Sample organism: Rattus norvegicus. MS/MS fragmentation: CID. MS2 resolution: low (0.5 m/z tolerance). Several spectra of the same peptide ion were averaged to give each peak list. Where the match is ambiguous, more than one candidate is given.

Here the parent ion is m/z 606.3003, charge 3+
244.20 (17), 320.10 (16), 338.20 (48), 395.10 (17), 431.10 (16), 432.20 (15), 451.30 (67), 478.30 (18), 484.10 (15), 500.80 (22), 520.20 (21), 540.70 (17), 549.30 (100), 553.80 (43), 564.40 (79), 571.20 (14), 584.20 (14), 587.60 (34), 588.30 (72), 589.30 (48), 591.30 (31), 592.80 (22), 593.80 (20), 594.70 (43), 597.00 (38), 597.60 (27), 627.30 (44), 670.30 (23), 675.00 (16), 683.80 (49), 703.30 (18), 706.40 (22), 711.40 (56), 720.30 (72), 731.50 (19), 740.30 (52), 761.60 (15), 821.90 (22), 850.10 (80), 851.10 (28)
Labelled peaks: 338.20 -> y2 +YR, 451.30 -> y3 +L, 564.40 -> y4 +L, 711.40 -> y5 +F, 549.30 -> y9²⁺, 670.30 -> y11²⁺ +LE, 478.30 -> b4, 591.30 -> b5 +L, 720.30 -> b6 +E, 553.80 -> b10²⁺, 627.30 -> b11²⁺ +F, 683.80 -> b12²⁺ +L, 740.30 -> b13²⁺ +L, 821.90 -> b14²⁺ +Y, 320.10 -> y2-H2O, 761.60 -> y13-H2O²⁺, 703.30 -> b6-NH3, 675.00 -> b12-H2O²⁺, 731.50 -> b13-H2O²⁺
Leading candidate: YNAELESGNQFLLYR - 99%
Mods: none
Formula: C82H121N21O26
Intensity explained: 57%
Protein: T-kininogen 2 (P08932)
Position in protein: 44-58
Residues whose order the peaks leave open: Y1-E4, S7-Q10